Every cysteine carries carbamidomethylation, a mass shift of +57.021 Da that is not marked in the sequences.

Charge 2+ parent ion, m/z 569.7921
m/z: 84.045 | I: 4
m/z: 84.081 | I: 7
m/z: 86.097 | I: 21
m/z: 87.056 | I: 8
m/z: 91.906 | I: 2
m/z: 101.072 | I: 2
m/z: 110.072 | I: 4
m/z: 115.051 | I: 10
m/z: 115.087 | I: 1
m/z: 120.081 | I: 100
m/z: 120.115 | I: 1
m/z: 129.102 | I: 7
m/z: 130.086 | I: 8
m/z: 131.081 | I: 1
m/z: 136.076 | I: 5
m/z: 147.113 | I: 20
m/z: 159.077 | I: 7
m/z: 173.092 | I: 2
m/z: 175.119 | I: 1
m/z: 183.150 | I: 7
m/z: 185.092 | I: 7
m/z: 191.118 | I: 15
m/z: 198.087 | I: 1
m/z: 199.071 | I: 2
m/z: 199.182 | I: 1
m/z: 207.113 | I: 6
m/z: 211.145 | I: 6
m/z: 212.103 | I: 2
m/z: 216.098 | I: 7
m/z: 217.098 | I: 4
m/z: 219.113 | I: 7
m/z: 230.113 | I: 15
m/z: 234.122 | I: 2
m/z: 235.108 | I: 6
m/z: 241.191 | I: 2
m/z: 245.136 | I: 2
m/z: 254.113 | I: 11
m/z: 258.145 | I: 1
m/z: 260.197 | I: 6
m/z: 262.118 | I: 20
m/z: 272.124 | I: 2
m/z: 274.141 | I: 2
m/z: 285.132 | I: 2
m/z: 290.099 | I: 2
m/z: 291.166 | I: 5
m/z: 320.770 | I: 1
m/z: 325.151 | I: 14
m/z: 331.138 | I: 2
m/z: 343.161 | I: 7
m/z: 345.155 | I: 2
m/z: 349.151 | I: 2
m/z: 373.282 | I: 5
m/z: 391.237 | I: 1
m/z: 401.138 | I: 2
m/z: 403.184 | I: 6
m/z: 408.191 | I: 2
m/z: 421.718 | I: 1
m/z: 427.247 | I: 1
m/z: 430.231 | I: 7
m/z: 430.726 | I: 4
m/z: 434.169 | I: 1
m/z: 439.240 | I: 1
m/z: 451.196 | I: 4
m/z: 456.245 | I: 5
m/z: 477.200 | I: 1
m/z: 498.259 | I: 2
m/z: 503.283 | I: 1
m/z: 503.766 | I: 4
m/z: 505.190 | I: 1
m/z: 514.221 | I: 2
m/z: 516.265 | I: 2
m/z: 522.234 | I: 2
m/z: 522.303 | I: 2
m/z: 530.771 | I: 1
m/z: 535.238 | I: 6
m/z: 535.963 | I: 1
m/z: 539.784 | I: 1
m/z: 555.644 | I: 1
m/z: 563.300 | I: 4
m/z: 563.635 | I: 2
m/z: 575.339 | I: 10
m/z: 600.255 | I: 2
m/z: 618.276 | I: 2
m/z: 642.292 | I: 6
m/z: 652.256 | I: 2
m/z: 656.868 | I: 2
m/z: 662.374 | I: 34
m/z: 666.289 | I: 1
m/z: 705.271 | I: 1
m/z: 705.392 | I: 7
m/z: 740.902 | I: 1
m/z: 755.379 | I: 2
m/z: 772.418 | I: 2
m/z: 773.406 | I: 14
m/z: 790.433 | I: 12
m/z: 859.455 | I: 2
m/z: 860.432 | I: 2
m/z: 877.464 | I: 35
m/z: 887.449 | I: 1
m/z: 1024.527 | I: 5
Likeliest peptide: (+43.01)-AFSQSSDLIK (secure)
Molecular formula: C49H79N13O18
Protein match: Zinc finger protein 768 (ZNF768, Q9H5H4)
Residues: 297-306
Organism: Homo sapiens
Precursor neutral mass: 1137.570 Da
Stretches of unproven order: S6-D7
Fragment annotation: immonium F at 120.081; y8 at 877.464; y6 at 662.374; immonium L/I at 86.097; y1 at 147.113; b2 at 262.118; y7-NH3 at 773.406; y7 at 790.433; b1 at 115.051; y5 at 575.339; a1 at 87.056; y1-NH3 at 130.086; immonium K-NH3 at 84.081; y1-H2O at 129.102; y8-H2O++ at 430.231; SQ internal at 216.098; y2 at 260.197; FS-CO internal at 207.113; FS internal at 235.108; SSDL internal at 403.184; y3 at 373.282; y9 at 1024.527; y8-NH3++ at 430.726; immonium Q-NH3 at 84.045; y9-H2O++ at 503.766; FS-H2O internal at 217.098; b3 at 349.151; y7-H2O at 772.418; y8-NH3 at 860.432; immonium Q at 101.072; y8-H2O at 859.455; SSD internal at 290.099; a2 at 234.122; b3-H2O at 331.138; SQ-H2O internal at 198.087; y8++ at 439.240

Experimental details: The sample under study is from Homo sapiens. Sample conditions: strain: U2OS; extract: His10-SUMO-2 conjugate purification (denaturing). Digestion protease: trypsin. Fragmentation by HCD.